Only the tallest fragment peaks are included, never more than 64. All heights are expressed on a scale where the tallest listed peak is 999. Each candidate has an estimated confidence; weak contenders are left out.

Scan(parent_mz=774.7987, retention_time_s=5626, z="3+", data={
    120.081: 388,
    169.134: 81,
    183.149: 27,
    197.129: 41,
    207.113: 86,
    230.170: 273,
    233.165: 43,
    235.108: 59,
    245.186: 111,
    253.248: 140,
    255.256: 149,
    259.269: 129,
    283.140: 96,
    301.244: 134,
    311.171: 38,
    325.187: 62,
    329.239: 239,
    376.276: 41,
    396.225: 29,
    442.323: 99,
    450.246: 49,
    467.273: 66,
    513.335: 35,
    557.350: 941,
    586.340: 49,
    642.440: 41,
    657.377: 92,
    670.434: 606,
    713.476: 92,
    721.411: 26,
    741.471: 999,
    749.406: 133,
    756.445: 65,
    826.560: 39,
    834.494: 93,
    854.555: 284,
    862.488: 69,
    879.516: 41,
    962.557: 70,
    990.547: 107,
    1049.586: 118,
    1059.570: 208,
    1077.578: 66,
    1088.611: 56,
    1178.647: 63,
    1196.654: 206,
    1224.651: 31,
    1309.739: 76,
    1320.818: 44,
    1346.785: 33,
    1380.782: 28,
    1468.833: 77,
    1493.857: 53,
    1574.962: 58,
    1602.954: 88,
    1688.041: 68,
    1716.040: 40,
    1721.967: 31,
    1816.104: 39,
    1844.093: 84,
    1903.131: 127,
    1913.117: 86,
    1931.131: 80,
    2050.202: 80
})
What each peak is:
245.186 y2
1468.833 y13
329.239 b1
442.323 b2
557.350 b3
670.434 b4
741.471 b5
854.555 b6
1320.818 b10
1602.954 b13
1716.040 b14
1844.093 b15
1931.131 b16
1913.117 b16-H2O
301.244 a1
642.440 a4
713.476 a5
826.560 a6
1574.962 a13
1688.041 a14
1816.104 a15
1903.131 a16
169.134 internal PV-CO
197.129 internal PV
207.113 internal SF-CO
235.108 internal SF
283.140 internal PGQ
311.171 internal PVN
396.225 internal PGQL
467.273 internal PVNR
120.081 imm F
230.170 tag ion
Best match: [TMT6plex]-VLDLAIPVNRPGQLQSFLL [low]; else [TMT6plex]-VLDLAIPVNRPGQIQSFLL [low]

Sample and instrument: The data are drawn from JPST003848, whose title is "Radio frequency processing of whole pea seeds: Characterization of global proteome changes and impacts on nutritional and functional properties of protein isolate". The sample analysed here came from Lathyrus oleraceus subsp. oleraceus. Sample details: material: seed protein isolate. The proteins underwent trypsin digestion. The instrument was Q Exactive.